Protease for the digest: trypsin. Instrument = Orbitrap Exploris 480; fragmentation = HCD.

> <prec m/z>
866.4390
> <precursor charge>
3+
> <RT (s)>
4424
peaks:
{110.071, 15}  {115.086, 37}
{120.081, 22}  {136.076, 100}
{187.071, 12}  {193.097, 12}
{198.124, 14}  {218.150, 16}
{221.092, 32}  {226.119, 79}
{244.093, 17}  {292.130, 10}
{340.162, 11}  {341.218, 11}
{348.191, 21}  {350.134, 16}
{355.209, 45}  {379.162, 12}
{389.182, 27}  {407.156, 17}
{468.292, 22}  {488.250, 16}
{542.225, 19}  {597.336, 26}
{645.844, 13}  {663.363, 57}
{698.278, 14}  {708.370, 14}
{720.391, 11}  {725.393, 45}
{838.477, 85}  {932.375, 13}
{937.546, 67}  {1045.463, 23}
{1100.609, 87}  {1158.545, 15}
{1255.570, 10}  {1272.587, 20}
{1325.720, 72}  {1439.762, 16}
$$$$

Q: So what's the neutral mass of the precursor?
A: In daltons, 2596.295, from (m/z − 1.00728) × 3.

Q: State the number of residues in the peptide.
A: 22 residues.

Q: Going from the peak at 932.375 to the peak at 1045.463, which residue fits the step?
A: The residue matching the gap of 113.088 is leucine or isoleucine (L/I), residue mass 113.084.

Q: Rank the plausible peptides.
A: YGEGYQSFLLNPQYVIQELHAK (99%)

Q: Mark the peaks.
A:
110.07  immonium H
120.08  immonium F
136.08  immonium Y
187.07  internal GE
193.10  a2
198.12  internal PQ-CO
218.15  y2
221.09  b2
226.12  internal PQ
244.09  internal GEG
292.13  internal YQ
340.16  internal NPQ
341.22  internal LLN
348.19  internal SFL
350.13  b3
355.21  y3
379.16  a4
389.18  internal PQY
407.16  b4
468.29  y4
488.25  internal PQYV
597.34  y5
663.36  y11++
698.28  b6
708.37  y6-NH3
720.39  y12++
725.39  y6
838.48  y7
932.38  b8
937.55  y8
1045.46  b9
1100.61  y9
1158.55  b10
1255.57  b11-NH3
1272.59  b11
1325.72  y11
1439.76  y12

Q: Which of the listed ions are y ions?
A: y2, y3, y4, y5, y6, y7, y8, y9, y11 and y12.

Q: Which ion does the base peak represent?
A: The peak at m/z 136.076 comes from immonium Y, that is, the immonium ion of tyrosine.

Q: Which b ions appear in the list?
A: b2, b3, b4, b6, b8, b9, b10 and b11.